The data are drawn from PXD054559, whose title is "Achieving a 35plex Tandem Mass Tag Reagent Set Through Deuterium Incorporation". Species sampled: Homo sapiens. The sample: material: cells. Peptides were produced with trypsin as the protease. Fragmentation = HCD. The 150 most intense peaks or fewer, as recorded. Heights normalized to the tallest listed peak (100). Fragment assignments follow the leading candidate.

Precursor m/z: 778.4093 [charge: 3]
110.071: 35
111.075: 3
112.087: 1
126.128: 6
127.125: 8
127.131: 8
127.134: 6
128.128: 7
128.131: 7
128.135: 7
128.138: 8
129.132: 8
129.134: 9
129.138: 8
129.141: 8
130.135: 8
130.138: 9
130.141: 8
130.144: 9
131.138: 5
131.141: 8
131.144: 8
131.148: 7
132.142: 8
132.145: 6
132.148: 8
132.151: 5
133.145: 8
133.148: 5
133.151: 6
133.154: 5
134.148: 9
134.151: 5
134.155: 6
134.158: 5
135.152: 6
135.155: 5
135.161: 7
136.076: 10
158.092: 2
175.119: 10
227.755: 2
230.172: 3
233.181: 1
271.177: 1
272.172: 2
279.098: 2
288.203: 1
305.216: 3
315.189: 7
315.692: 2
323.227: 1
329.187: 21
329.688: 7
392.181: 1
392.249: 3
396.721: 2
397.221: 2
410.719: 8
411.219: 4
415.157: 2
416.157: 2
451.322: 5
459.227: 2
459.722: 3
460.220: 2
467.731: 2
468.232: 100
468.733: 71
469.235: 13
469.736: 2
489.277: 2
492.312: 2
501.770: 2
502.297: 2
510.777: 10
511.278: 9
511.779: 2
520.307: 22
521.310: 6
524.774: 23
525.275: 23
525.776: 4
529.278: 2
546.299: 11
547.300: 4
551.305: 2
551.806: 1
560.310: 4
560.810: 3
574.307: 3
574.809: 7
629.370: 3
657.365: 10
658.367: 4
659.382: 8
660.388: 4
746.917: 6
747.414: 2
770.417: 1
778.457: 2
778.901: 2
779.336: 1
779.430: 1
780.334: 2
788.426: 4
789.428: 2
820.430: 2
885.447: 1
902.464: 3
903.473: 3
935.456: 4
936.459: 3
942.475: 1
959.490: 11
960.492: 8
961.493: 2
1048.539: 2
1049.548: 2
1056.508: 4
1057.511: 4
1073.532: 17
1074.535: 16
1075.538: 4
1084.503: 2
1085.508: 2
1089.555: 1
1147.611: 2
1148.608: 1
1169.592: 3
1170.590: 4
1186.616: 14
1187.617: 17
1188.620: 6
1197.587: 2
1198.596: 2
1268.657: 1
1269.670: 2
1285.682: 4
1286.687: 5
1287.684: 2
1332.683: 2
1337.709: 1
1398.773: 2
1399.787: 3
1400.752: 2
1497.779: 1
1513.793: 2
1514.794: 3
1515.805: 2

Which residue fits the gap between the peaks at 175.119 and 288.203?
Measured gap 113.084 versus residue mass 113.084: a match to leucine or isoleucine (L/I).

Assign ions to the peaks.
175.119 y1+, 288.203 y2+, 489.277 y5+, 546.299 y6+, 659.382 y7+, 788.426 y8+, 902.464 y9+, 959.490 y10+, 1073.532 y11+, 1186.616 y12+, 1285.682 y13+, 1398.773 y14+, 1513.793 y15+, 392.249 b1+, 520.307 b2+, 657.365 b3+, 329.187 b3++, 820.430 b4+, 410.719 b4++, 935.456 b5+, 468.232 b5++, 1048.539 b6+, 524.774 b6++, 1147.611 b7+, 574.307 b7++, 158.092 y1-NH3+, 271.177 y2-NH3+, 529.278 y6-NH3+, 770.417 y8-H2O+, 885.447 y9-NH3+, 942.475 y10-NH3+, 1056.508 y11-NH3+, 1169.592 y12-NH3+, 1268.657 y13-NH3+, 502.297 b2-H2O+, 459.227 b5-H2O++, 459.722 b5-NH3++, 492.312 a2+, 629.370 a3+, 279.098 internal-YD, 392.181 internal-YDL, 415.157 internal-NGNE, 416.157 internal-HYD, 110.071 immonium H, 112.087 immonium R-NH3, 136.076 immonium Y, 305.216 cleaved tag, 126.128 reporter, 127.125 reporter, 127.131 reporter, 127.134 reporter, 128.128 reporter, 128.131 reporter, 128.135 reporter, 128.138 reporter, 129.132 reporter, 129.134 reporter, 129.138 reporter, 129.141 reporter, 130.135 reporter, 130.138 reporter, 130.141 reporter, 130.144 reporter, 131.138 reporter, 131.141 reporter, 131.144 reporter, 131.148 reporter, 132.142 reporter, 132.145 reporter, 132.148 reporter, 132.151 reporter, 133.145 reporter, 133.148 reporter, 133.151 reporter, 133.154 reporter, 134.148 reporter, 134.151 reporter, 134.155 reporter, 134.158 reporter, 135.152 reporter, 135.155 reporter, 135.161 reporter, 111.075 immonium H isotope, 329.688 b3++ isotope, 411.219 b4++ isotope, 460.220 b5-NH3++ isotope, 468.733 b5++ isotope, 469.235 b5++ 2nd isotope, 469.736 b5++ 3rd isotope, 521.310 b2+ isotope, 525.275 b6++ isotope, 525.776 b6++ 2nd isotope, 547.300 y6+ isotope, 658.367 b3+ isotope, 660.388 y7+ isotope, 789.428 y8+ isotope, 903.473 y9+ isotope, 936.459 b5+ isotope, 960.492 y10+ isotope, 961.493 y10+ 2nd isotope, 1049.548 b6+ isotope, 1057.511 y11-NH3+ isotope, 1074.535 y11+ isotope, 1075.538 y11+ 2nd isotope, 1148.608 b7+ isotope, 1170.590 y12-NH3+ isotope, 1187.617 y12+ isotope, 1188.620 y12+ 2nd isotope, 1269.670 y13-NH3+ isotope, 1286.687 y13+ isotope, 1287.684 y13+ 2nd isotope, 1399.787 y14+ isotope, 1514.794 y15+ isotope, 1515.805 y15+ 2nd isotope

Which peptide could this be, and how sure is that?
{"[+304.2071]-SQHYDLVLNGNEIGGGSIR": 0.99}

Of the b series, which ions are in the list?
b1, b2, b3, b4, b5, b6 and b7.

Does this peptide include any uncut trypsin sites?
No missed sites.

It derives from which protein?
Aspartate--tRNA ligase, mitochondrial (DARS2, Q6PI48), residues 524 to 542.